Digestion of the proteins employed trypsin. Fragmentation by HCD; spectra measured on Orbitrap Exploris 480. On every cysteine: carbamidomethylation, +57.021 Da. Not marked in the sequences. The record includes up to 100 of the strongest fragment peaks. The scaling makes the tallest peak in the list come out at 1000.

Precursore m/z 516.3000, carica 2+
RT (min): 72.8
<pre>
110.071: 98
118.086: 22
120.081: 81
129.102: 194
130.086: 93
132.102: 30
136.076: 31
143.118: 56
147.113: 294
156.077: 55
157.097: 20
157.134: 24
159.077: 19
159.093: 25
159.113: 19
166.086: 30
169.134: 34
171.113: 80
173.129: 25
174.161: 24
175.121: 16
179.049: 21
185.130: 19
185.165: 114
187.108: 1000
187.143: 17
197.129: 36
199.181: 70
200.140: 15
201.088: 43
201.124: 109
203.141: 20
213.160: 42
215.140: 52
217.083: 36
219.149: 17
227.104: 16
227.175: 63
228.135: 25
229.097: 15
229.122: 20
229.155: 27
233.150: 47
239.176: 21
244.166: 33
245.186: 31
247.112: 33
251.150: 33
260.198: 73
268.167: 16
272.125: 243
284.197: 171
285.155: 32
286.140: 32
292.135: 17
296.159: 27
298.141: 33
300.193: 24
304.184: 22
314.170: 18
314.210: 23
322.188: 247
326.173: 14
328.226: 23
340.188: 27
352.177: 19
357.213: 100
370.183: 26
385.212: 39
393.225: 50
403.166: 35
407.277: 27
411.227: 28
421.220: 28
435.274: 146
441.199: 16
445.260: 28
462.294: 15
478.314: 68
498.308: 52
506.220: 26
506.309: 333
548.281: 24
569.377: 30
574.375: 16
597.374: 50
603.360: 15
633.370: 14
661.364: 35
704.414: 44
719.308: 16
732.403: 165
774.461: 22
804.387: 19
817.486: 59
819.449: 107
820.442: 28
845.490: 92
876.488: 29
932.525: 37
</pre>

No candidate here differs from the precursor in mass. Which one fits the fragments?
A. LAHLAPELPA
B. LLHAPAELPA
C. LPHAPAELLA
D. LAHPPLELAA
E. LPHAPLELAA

LAHLAPELPA, choice A.

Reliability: near certain, 99%
Ions assigned:
187.108 y2+
300.193 y3+
185.130 b2+
322.188 b3+
435.274 b4+
506.309 b5+
603.360 b6+
732.403 b7+
845.490 b8+
411.227 y4-H2O+
157.134 a2+
407.277 a4+
478.314 a5+
704.414 a7+
298.141 int(APE)
340.188 int(PEL)
393.225 int(AHLA)
110.071 immonium H